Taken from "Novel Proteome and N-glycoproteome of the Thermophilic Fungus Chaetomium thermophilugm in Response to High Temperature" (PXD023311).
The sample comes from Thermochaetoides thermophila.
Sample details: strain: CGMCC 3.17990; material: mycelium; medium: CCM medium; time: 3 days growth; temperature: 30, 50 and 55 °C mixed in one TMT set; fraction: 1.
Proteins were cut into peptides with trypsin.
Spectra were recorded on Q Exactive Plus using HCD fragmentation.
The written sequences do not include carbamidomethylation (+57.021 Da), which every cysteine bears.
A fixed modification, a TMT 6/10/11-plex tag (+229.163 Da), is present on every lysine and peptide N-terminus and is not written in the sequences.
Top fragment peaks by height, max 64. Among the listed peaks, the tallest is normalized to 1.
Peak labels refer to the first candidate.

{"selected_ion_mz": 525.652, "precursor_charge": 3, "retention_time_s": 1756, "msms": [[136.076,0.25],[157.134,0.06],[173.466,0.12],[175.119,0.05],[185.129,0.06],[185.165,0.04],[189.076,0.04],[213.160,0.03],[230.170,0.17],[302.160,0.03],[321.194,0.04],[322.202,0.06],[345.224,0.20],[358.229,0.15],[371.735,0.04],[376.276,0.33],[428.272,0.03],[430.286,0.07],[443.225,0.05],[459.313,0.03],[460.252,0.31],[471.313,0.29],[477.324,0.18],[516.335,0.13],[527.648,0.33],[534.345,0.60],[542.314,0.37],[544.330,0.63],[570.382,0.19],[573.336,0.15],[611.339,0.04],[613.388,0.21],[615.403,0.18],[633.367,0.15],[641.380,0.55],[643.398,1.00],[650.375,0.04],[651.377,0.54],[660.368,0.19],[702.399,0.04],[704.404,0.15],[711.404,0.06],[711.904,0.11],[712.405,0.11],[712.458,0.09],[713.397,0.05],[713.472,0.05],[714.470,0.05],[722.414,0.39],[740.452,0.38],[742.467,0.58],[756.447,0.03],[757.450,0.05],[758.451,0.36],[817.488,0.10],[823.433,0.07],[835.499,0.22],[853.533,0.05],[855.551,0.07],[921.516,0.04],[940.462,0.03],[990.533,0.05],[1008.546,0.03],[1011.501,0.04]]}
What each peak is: y1+ = 376.276; y2+ = 477.324; y3+ = 534.345; y9++ = 573.336; b2+ = 430.286; b3+ = 544.330; b4+ = 643.398; b5+ = 742.467; b6+ = 855.551; y2-H2O+ = 459.313; y5-H2O+ = 702.399; a3+ = 516.335; a4+ = 615.403; a5+ = 714.470; cleaved tag = 230.170
Peptide candidates: {"SLNVVLAN(deam)GTK": 0.95}
Calculated monoisotopic mass: 1573.9445 Da
Intensity explained: 38%
Backbone bonds with an ion: 8 of 10
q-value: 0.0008
Precursor neutral mass: 1573.934 Da
Order not fixed by the main ion series: S1-L2, A7-N8